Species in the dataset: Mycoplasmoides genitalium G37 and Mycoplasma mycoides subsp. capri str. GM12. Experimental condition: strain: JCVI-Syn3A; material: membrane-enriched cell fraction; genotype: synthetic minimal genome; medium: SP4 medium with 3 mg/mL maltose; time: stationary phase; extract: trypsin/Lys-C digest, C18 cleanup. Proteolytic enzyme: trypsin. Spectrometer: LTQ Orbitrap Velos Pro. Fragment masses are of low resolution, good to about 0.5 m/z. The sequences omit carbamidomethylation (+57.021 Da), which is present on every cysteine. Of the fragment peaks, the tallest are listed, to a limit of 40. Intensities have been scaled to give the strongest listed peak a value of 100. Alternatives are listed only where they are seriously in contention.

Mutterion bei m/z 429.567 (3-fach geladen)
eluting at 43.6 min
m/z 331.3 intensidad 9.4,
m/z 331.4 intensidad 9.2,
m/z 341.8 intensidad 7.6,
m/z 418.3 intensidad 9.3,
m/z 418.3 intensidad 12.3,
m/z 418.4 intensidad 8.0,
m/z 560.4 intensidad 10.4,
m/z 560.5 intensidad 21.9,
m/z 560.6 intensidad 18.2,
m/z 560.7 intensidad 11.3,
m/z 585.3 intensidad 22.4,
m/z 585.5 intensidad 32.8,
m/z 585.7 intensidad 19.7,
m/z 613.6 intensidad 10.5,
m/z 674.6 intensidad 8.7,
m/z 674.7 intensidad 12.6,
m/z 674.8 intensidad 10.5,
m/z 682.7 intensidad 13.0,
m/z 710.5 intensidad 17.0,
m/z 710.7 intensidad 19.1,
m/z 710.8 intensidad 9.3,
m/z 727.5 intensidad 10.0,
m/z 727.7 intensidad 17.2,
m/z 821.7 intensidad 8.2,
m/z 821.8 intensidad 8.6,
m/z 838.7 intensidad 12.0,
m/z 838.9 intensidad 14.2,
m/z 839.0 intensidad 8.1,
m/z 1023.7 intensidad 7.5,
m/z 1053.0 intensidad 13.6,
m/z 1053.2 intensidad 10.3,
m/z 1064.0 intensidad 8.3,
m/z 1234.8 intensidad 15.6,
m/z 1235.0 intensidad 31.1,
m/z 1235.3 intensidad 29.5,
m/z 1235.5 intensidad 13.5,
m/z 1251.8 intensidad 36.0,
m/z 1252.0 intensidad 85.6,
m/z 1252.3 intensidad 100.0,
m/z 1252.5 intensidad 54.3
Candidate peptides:
1) SFHQINQTALK (prob. 30%)
Peak annotations: y3 at 331.3; y5 at 560.5; b5 at 613.6; y6 at 674.7; b6 at 727.7; y9 at 1053.0